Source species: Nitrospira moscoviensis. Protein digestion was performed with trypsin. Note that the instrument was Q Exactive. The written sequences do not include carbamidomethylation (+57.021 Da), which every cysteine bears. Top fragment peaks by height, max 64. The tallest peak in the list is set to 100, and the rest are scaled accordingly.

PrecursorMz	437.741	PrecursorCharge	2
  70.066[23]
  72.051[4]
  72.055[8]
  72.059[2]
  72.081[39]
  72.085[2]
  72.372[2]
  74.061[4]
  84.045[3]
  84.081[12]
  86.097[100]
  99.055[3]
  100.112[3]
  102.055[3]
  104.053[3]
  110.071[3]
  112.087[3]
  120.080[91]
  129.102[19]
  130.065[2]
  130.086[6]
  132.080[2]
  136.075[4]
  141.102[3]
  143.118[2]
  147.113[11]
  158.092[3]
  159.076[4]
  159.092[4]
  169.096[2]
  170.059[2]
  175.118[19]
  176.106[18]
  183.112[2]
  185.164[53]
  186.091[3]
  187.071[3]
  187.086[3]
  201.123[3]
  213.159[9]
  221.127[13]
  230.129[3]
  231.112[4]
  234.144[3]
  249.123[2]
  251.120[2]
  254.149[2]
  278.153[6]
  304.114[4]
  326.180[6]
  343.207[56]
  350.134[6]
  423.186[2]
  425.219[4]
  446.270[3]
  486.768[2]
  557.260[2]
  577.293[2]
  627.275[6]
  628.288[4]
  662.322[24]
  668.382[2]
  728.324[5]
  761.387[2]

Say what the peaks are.
| m/z | ion |
|---|---|
| 175.118 | y1 +R |
| 343.207 | y3 +PA |
| 662.322 | y6 +GFD |
| 761.387 | y7 +V |
| 213.159 | b2 +LV |
| 158.092 | y1-NH3 |
| 326.180 | y3-NH3 |
| 185.164 | a2 |
| 141.102 | int(PA-CO) |
| 169.096 | int(PA) |
| 70.066 | Imm-P |
| 72.081 | Imm-V |
| 86.097 | Imm-L/I |
| 112.087 | Imm-R-NH3 |
| 120.080 | Imm-F |

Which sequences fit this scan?
LVGFDPAR, 90%

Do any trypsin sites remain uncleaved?
None were missed.

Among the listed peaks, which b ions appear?
b2.